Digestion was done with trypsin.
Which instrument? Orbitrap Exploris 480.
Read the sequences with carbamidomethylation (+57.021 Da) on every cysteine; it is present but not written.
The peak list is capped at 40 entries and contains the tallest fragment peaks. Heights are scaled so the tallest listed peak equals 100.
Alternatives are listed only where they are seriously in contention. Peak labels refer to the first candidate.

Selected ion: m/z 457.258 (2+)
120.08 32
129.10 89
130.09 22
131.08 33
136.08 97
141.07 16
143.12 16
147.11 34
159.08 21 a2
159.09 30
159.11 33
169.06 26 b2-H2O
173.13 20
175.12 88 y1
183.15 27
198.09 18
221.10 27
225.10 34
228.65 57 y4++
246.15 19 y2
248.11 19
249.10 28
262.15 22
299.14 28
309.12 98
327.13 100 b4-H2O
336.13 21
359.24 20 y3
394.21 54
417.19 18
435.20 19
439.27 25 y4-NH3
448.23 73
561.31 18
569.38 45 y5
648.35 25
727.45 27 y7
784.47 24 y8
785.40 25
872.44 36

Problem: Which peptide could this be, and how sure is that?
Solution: EGGTIPIAR [confident]

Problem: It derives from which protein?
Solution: Peptidase M20 dimerisation domain-containing protein (cndp1, A0A8P4GJY0), residues 455 to 463.